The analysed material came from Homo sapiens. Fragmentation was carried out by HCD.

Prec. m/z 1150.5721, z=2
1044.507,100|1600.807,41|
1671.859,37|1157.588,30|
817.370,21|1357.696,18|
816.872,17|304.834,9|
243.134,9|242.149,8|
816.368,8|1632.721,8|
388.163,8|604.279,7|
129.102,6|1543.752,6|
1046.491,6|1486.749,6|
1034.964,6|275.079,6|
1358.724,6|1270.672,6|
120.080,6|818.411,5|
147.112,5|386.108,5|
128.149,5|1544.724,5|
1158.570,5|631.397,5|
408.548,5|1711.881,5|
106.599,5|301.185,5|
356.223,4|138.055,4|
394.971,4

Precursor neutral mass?
From (m/z − 1.00728) × 2 we get 2299.130 Da.

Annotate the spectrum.
242.149 [b2], 243.134 [int LE], 275.079 [int NC(cam)], 388.163 [int NC(cam)L], 604.279 [y4], 818.411 [y6], 1044.507 [y8], 1157.588 [y9], 1270.672 [y10], 1357.696 [y11], 1486.749 [y12], 1543.752 [y13], 1600.807 [y14]

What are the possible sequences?
LQNC(cam)LAGGESLLPETLENWR (prob. 99%)

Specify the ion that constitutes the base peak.
That peak, m/z 1044.507, is y8: the last 8 residues (PETLENWR), charge 1+.

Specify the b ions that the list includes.
b2.

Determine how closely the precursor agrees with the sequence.
Using the theoretical m/z of 1150.5706, one obtains an error of +1.3 ppm.

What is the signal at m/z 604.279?
Peak at m/z 604.279, assigned y4: the last 4 residues (ENWR), charge 1+.